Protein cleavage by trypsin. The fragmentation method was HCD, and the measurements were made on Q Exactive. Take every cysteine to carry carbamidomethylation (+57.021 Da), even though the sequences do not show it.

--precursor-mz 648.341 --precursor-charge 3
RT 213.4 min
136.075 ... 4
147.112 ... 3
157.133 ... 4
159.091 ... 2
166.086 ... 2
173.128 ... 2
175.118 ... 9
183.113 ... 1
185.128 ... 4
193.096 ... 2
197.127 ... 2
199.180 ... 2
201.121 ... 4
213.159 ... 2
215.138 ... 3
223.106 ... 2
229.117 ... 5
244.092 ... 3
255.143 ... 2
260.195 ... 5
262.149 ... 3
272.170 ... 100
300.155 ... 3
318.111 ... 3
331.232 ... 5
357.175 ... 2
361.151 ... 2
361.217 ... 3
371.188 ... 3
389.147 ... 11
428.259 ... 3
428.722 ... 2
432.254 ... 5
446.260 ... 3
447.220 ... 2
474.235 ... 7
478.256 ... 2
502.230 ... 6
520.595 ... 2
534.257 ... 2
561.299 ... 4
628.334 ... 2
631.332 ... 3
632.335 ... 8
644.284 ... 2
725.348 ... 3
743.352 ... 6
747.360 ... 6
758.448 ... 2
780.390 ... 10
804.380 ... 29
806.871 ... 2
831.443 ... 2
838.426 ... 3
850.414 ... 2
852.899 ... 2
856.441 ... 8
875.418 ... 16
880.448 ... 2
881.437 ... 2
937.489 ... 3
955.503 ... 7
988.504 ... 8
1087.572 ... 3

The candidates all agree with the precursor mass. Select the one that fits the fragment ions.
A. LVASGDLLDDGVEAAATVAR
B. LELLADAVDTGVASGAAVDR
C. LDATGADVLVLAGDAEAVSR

C (LDATGADVLVLAGDAEAVSR).

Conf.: 99%
Fragment matches: 175.118 [y1] | 201.121 [a2] | 229.117 [b2] | 244.092 [GAD internal] | 262.149 [y2] | 300.155 [b3] | 357.175 [LAGD internal] | 361.217 [y3] | 371.188 [AEAV internal] | 432.254 [y4] | 561.299 [y5] | 632.335 [y6] | 644.284 [b7] | 725.348 [b8-H2O] | 743.352 [b8] | 747.360 [y7] | 804.380 [y8] | 838.426 [b9-H2O] | 856.441 [b9] | 875.418 [y9] | 937.489 [b10-H2O] | 955.503 [b10] | 988.504 [y10] | 1087.572 [y11]